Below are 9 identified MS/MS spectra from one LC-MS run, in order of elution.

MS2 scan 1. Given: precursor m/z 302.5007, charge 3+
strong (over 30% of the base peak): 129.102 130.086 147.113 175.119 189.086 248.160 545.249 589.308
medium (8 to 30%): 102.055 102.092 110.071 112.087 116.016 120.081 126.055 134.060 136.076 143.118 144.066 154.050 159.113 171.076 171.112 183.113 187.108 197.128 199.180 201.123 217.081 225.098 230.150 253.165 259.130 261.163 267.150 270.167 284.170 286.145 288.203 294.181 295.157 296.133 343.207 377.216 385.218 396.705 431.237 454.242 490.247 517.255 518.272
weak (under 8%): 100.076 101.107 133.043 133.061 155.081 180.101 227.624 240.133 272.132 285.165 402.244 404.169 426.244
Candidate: LRDC[Carbamidomethyl]ITK [99%]
Precursor mass error: +0.3 ppm | Bonds covered: 5 of 6 | Species: Marchantia polymorpha | Neutral mass: 904.480 Da
Matched peaks: 101.107 (imm. K); 112.087 (imm. R-NH3); 129.102 (y1-H2O); 130.086 (y1-NH3); 133.043 (imm. C(cam)); 147.113 (y1); 230.150 (y2-H2O); 248.160 (y2); 253.165 (b2-NH3); 385.218 (b3); 396.705 (y6 2+); 517.255 (a4); 545.249 (b4)

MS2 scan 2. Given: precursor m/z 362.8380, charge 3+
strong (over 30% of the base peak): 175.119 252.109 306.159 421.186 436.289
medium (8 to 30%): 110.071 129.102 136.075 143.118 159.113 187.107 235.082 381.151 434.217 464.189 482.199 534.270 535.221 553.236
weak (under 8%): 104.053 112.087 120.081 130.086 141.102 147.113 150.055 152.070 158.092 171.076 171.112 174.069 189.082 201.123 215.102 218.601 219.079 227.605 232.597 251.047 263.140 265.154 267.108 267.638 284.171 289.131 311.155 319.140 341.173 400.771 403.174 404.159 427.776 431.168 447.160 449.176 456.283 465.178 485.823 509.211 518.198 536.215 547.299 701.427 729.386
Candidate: NHETALDMR [99%]
Precursor mass error: -0.2 ppm | Bonds covered: 7 of 8 | Neutral mass: 1085.492 Da
Matched peaks: 104.053 (imm. M); 110.071 (imm. H); 112.087 (imm. R-NH3); 158.092 (y1-NH3); 175.119 (y1); 232.597 (b4-H2O 2+); 235.082 (b2-NH3); 252.109 (b2); 267.108 (int HE); 267.638 (y4 2+); 289.131 (y2-NH3); 306.159 (y2); 381.151 (b3); 403.174 (y3-H2O); 404.159 (y3-NH3); 421.186 (y3); 464.189 (b4-H2O); 482.199 (b4); 534.270 (y4); 535.221 (b5-H2O); 553.236 (b5)

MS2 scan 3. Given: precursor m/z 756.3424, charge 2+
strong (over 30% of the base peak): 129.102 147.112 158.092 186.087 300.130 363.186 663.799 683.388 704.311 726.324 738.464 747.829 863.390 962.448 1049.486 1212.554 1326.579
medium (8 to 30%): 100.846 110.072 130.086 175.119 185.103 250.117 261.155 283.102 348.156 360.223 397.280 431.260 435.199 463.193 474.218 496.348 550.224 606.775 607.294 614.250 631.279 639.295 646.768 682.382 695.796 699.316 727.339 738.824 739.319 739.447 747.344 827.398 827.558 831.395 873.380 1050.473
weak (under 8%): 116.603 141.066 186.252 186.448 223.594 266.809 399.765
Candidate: NANYSVHSFESEK [99%]
Precursor mass error: +0.9 ppm | Bonds covered: 10 of 12 | Species: Marchantia polymorpha | Neutral mass: 1510.670 Da
Matched peaks: 110.072 (imm. H); 129.102 (y1-H2O); 130.086 (y1-NH3); 147.112 (y1); 158.092 (a2); 186.087 (b2); 283.102 (b3-NH3); 300.130 (b3); 363.186 (y3); 435.199 (a4); 463.193 (b4); 474.218 (y4-H2O); 550.224 (b5); 606.775 (y10 2+); 631.279 (b6-H2O); 639.295 (y5); 663.799 (y11 2+); 699.316 (y12 2+); 726.324 (y6); 747.344 (precursor-H2O 2+); 747.829 (precursor-NH3 2+); 863.390 (y7); 873.380 (b8); 962.448 (y8); 1049.486 (y9); 1212.554 (y10); 1326.579 (y11)

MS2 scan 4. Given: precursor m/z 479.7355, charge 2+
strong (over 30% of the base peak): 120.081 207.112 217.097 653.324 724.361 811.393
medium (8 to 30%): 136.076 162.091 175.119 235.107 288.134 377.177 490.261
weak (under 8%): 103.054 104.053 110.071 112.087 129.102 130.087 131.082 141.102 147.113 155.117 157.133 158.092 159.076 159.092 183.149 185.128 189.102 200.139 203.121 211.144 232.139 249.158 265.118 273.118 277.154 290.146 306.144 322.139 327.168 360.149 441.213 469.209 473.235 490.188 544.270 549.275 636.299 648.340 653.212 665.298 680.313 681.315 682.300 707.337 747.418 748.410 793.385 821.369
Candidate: FSAYLSDR [99%]
Precursor mass error: +0.9 ppm | Bonds covered: 7 of 7 | Species: Marchantia polymorpha | Neutral mass: 957.456 Da
Matched peaks: 112.087 (imm. R-NH3); 120.081 (imm. F); 131.082 (int SA-CO); 136.076 (imm. Y); 158.092 (y1-NH3); 159.076 (int SA); 175.119 (y1); 207.112 (a2); 217.097 (b2-H2O); 235.107 (b2); 249.158 (int YL-CO); 273.118 (y2-NH3); 277.154 (int YL); 288.134 (b3-H2O); 290.146 (y2); 306.144 (b3); 322.139 (int SAY); 327.168 (y5 2+); 360.149 (y3-NH3); 377.177 (y3); 441.213 (a4); 469.209 (b4); 473.235 (y4-NH3); 490.261 (y4); 636.299 (y5-NH3); 653.324 (y5); 707.337 (y6-NH3); 724.361 (y6); 793.385 (y7-H2O); 811.393 (y7)

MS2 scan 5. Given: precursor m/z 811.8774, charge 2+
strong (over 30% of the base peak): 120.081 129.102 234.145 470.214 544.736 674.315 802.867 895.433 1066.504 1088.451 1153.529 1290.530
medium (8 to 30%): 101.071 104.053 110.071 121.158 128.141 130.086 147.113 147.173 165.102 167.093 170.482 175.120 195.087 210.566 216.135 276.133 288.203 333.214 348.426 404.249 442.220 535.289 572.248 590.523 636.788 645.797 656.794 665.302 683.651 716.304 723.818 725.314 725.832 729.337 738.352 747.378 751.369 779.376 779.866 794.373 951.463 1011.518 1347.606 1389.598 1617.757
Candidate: FQGHSDSITDMAVSK [99%]
Precursor mass error: -0.2 ppm | Bonds covered: 12 of 14 | Species: Marchantia polymorpha | Neutral mass: 1621.740 Da
Matched peaks: 101.071 (imm. Q); 104.053 (imm. M); 110.071 (imm. H); 120.081 (imm. F); 129.102 (y1-H2O); 130.086 (y1-NH3); 147.113 (y1); 167.093 (int GH-CO); 195.087 (int GH); 216.135 (y2-H2O); 234.145 (y2); 276.133 (b2); 333.214 (y3); 404.249 (y4); 442.220 (a4); 470.214 (b4); 535.289 (y5); 544.736 (b10 2+); 636.788 (y12-H2O 2+); 645.797 (y12 2+); 665.302 (y13-H2O 2+); 674.315 (y13 2+); 729.337 (y14-H2O 2+); 738.352 (y14 2+); 751.369 (y7); 802.867 (precursor-H2O 2+); 951.463 (y9); 1066.504 (y10); 1088.451 (b10); 1153.529 (y11); 1290.530 (b12); 1347.606 (y13); 1389.598 (b13)

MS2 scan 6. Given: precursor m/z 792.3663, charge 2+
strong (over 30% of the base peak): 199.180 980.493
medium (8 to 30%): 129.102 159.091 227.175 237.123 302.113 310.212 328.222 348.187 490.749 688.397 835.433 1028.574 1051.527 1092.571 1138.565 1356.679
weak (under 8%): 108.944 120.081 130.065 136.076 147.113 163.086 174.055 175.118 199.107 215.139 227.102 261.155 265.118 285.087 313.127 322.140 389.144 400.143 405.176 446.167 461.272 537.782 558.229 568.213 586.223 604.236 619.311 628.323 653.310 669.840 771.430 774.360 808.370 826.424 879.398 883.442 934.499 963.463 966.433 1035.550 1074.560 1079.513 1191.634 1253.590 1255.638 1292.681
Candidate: GSWDSAPGGGNYFIR [99%]
Precursor mass error: +1.0 ppm | Bonds covered: 7 of 14 | Neutral mass: 1582.718 Da
Matched peaks: 120.081 (imm. F); 136.076 (imm. Y); 159.091 (imm. W); 175.118 (y1); 313.127 (b3-H2O); 389.144 (int SWD); 446.167 (b4); 490.749 (y9 2+); 586.223 (b6-H2O); 604.236 (b6); 826.424 (y7); 883.442 (y8); 963.463 (y9-NH3); 980.493 (y9); 1051.527 (y10); 1138.565 (y11); 1253.590 (y12)
Further peaks fit a co-eluting peptide: LITYGTVM[Oxidation]GGLLSNK [z=2] - 147.113 (y1); 227.175 (b2); 261.155 (y2); 328.222 (b3); 348.187 (y3); 461.272 (y4); 688.397 (y7); 835.433 (y8); 934.499 (y9); 1035.550 (y10); 1092.571 (y11); 1255.638 (y12); 1356.679 (y13)

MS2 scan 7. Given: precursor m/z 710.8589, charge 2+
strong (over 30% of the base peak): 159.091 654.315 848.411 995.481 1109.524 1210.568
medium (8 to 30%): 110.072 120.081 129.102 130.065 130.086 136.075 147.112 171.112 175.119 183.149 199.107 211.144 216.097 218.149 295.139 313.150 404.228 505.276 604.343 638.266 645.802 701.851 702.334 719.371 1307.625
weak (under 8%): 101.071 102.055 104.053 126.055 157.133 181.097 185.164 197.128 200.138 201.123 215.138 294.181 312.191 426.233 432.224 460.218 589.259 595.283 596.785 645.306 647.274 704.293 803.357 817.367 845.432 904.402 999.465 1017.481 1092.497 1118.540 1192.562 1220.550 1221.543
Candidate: LPTNFEDVTWAK [99%]
Precursor mass error: -0.1 ppm | Bonds covered: 11 of 11 | Neutral mass: 1419.703 Da
Matched peaks: 102.055 (imm. E); 120.081 (imm. F); 129.102 (y1-H2O); 130.086 (y1-NH3); 147.112 (y1); 159.091 (imm. W); 171.112 (int PT-CO); 181.097 (int PT-H2O); 183.149 (a2); 199.107 (int PT); 200.138 (y2-H2O); 201.123 (y2-NH3); 211.144 (b2); 216.097 (int TN); 218.149 (y2); 294.181 (b3-H2O); 295.139 (int PTN-H2O); 312.191 (b3); 313.150 (int PTN); 404.228 (y3); 426.233 (b4); 460.218 (int PTNF); 505.276 (y4); 589.259 (int PTNFE); 596.785 (y10-H2O 2+); 604.343 (y5); 645.306 (y11-H2O 2+); 645.802 (y11-NH3 2+); 654.315 (y11 2+); 701.851 (precursor-H2O 2+); 719.371 (y6); 817.367 (b7); 848.411 (y7); 995.481 (y8); 1017.481 (b9); 1092.497 (y9-NH3); 1109.524 (y9); 1192.562 (y10-H2O); 1210.568 (y10); 1307.625 (y11)

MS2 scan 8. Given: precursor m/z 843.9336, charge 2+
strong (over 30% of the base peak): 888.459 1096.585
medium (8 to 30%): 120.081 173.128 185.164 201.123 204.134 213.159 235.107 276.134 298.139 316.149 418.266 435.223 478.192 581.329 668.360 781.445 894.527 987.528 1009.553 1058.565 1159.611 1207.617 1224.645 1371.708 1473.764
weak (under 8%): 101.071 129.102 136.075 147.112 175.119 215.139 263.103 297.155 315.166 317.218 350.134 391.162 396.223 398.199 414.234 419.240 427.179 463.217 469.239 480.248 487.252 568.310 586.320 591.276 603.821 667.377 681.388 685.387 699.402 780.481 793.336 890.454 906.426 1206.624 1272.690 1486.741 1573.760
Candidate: ISDFQSDILSYTLGK [99%]
Precursor mass error: +0.8 ppm | Bonds covered: 14 of 14 | Species: Marchantia polymorpha | Neutral mass: 1685.853 Da
Matched peaks: 101.071 (imm. Q); 120.081 (imm. F); 129.102 (y1-H2O); 136.075 (imm. Y); 147.112 (y1); 173.128 (a2); 201.123 (b2); 204.134 (y2); 215.139 (int TL); 235.107 (int DF-CO); 263.103 (int DF); 276.134 (int FQ); 298.139 (b3-H2O); 316.149 (b3); 317.218 (y3); 350.134 (int SDF); 391.162 (int DFQ); 418.266 (y4); 435.223 (a4); 463.217 (b4); 478.192 (int SDFQ); 581.329 (y5); 591.276 (b5); 603.821 (y11-H2O 2+); 668.360 (y6); 781.445 (y7); 793.336 (b7); 894.527 (y8); 906.426 (b8); 1009.553 (y9); 1096.585 (y10); 1206.624 (y11-H2O); 1207.617 (y11-NH3); 1224.645 (y11); 1371.708 (y12); 1486.741 (y13); 1573.760 (y14)

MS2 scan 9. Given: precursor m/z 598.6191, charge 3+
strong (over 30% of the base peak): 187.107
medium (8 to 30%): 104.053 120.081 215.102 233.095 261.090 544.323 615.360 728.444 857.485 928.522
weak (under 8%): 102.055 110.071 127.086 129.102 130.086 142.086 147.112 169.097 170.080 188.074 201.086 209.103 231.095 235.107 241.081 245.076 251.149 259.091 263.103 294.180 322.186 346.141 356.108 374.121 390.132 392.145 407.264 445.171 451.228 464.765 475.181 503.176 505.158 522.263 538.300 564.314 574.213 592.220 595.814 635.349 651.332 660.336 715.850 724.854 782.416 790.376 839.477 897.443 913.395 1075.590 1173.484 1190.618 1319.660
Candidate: DVMEEDFAEIAHIFK [99%]
Precursor mass error: +0.7 ppm | Bonds covered: 13 of 14 | Species: Marchantia polymorpha | Neutral mass: 1792.835 Da
Matched peaks: 102.055 (imm. E); 104.053 (imm. M); 110.071 (imm. H); 120.081 (imm. F); 129.102 (y1-H2O); 130.086 (y1-NH3); 147.112 (y1); 187.107 (a2); 201.086 (int AE); 209.103 (int AH); 215.102 (b2); 231.095 (int EE-CO); 233.095 (int ME-CO); 235.107 (int DF-CO); 241.081 (int EE-H2O); 245.076 (int ED); 251.149 (int HI); 259.091 (int EE); 261.090 (int ME); 263.103 (int DF); 294.180 (y2); 322.186 (int IAH); 346.141 (b3); 356.108 (int EED-H2O); 374.121 (int EED); 390.132 (int MEE); 392.145 (int EDF); 407.264 (y3); 451.228 (int EIAH); 464.765 (y8 2+); 475.181 (b4); 505.158 (int MEED); 538.300 (y9 2+); 544.323 (y4); 595.814 (y10 2+); 615.360 (y5); 651.332 (y11-H2O 2+); 660.336 (y11 2+); 715.850 (y12-H2O 2+); 724.854 (y12 2+); 728.444 (y6); 790.376 (y13 2+); 839.477 (y7-H2O); 857.485 (y7); 928.522 (y8); 1075.590 (y9); 1190.618 (y10); 1319.660 (y11)

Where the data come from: The material is from Marchantia polymorpha. Sample conditions: run type: fraction series; material: thallus with rhizoids; pooled conditions: Tak-1, Tak-2, Mpfer-1, Mpmri-1; extract: strong cation exchange fractionation; fraction: SCX fraction 8. Cleaved with trypsin. Instrument: Q Exactive Plus; fragmentation: HCD.